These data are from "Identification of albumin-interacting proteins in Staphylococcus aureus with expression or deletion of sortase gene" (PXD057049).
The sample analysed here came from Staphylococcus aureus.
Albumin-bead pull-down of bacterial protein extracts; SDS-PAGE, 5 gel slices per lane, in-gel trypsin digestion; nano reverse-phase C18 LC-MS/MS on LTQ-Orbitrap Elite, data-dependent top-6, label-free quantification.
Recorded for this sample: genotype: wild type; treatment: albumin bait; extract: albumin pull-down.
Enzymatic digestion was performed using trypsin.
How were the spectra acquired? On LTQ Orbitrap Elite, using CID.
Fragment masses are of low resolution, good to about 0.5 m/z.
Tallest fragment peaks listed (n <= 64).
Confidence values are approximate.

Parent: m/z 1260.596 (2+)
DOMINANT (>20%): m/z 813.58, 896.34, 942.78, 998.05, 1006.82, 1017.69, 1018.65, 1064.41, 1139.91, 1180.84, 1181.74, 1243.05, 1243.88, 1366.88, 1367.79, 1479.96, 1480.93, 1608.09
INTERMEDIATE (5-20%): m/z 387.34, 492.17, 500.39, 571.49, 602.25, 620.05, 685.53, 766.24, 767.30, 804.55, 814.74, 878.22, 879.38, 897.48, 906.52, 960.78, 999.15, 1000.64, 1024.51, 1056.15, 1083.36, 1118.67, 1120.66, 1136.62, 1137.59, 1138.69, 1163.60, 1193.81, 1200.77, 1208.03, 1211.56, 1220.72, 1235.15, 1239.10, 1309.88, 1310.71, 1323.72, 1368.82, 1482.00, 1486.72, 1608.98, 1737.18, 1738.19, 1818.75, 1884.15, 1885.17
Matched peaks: 387.34 [y3]; 492.17 [b4-NH3]; 500.39 [y4]; 571.49 [y5]; 685.53 [y6]; 767.30 [b6-NH3]; 804.55 [y14^2+]; 813.58 [y7]; 814.74 [y7 13C]; 896.34 [b7-NH3]; 897.48 [b7-NH3 13C]; 942.78 [y16^2+ or y8-H2O]; 960.78 [y8]; 1000.64 [y9-NH3]; 1006.82 [y17^2+]; 1017.69 [y9]; 1018.65 [y9 13C]; 1024.51 [b8-NH3]; 1064.41 [y18^2+]; 1136.62 [b9-H2O]; 1137.59 [b9-NH3]; 1138.69 [b9-NH3 13C]; 1139.91 [y19^2+]; 1180.84 [y10]; 1181.74 [y10 13C]; 1211.56 [b10]; 1309.88 [y11]; 1310.71 [y11 13C]; 1323.72 [b11-NH3]; 1366.88 [y12]; 1367.79 [y12 13C]; 1479.96 [y13]; 1480.93 [y13 13C]; 1486.72 [b12-NH3]; 1608.09 [y14]; 1608.98 [y14 13C]; 1737.18 [y15]; 1738.19 [y15 13C]; 1818.75 [b15-NH3]; 1884.15 [y16]; 1885.17 [y16 13C]
Rank 1: QNC[+47.9847]DQFEKLGEYGFQNALIVR (very likely, 85%)
Calculated mass: 2519.1751 Da | Backbone bonds with an ion: 17 of 20 | Species: Bos taurus | Stretches of unproven order: Q1-N2, I19-R21